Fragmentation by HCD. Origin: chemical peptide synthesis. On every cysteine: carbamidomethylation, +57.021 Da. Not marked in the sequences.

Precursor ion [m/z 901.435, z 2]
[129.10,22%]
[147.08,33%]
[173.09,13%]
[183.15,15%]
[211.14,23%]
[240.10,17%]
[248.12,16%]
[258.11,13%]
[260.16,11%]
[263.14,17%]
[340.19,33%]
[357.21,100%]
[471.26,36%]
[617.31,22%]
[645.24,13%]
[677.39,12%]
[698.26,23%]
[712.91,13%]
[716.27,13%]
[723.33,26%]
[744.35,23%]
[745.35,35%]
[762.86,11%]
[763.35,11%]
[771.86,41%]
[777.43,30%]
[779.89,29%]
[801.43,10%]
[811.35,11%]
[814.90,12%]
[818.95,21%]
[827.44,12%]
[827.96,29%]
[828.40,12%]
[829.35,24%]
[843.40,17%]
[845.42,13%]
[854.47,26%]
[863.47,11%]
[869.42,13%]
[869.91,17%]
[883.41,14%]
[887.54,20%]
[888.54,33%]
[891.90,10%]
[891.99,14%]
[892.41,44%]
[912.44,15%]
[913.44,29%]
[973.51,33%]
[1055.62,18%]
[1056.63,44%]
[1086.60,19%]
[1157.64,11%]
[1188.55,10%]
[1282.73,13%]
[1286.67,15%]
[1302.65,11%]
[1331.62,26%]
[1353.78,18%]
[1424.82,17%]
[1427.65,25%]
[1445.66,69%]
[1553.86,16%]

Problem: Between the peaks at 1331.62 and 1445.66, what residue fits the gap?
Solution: Taking the difference yields 114.04, in agreement with asparagine (N), residue mass 114.04.

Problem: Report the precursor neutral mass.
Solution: 1800.855 Da, which is the difference m/z − 1.00728 multiplied by 2.

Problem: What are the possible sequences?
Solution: EQEEEALKTCINPLQ, 99%

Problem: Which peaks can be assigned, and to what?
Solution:
357.21 → y3
1445.66 → b12
771.86 → b13++
471.26 → y4
147.08 → y1
340.19 → y3-NH3
973.51 → y8
723.33 → b12++
1331.62 → b11
1427.65 → b12-H2O
829.35 → b7
698.26 → b6-H2O
211.14 → int(PL)
1086.60 → y9
240.10 → b2-H2O
183.15 → int(PL-CO)
1286.67 → y11
845.42 → y7
716.27 → b6
645.24 → b5
258.11 → b2
828.40 → b14++
763.35 → b13-NH3++
260.16 → y2
811.35 → b7-H2O
1157.64 → y10
762.86 → b13-H2O++